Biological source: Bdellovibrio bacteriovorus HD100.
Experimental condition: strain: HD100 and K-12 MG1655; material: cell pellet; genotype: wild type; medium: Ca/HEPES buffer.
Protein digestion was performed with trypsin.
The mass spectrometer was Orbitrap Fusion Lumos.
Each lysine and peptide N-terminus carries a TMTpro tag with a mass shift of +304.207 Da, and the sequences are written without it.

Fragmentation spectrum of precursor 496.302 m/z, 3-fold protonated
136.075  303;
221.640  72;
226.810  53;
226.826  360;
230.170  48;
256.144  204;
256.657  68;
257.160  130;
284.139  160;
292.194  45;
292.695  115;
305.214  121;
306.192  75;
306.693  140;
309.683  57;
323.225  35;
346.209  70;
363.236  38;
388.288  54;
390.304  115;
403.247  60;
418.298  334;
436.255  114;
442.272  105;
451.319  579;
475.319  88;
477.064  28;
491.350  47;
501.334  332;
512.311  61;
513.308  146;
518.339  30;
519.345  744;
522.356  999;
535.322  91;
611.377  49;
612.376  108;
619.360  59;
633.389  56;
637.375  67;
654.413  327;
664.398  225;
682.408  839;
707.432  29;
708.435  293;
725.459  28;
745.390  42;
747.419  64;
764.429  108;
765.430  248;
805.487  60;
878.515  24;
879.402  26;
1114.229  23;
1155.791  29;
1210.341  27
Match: LTYPWAK (prob. 0.99)
PTMs: only the fixed ones | Theoretical neutral mass: 1485.8841 Da | Bond coverage: 6 of 6 | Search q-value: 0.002 | From protein: nitrite reductase (cytochrome; ammonia-forming) (nrfA, Q6MJF3) | Position in protein: 258-264 | Residues the ladder does not order: none
Interpreted peaks:
y1	451.319
y2	522.356
y3	708.435
y4	805.487
y4 2+	403.247
b1	418.298
b2	519.345
b3	682.408
y3-NH3 2+	346.209
b2-H2O	501.334
b3-H2O	664.398
a1	390.304
a2	491.350
a3	654.413
internal PW-CO	256.144
internal PW	284.139
imm Y	136.075
whole tag	305.214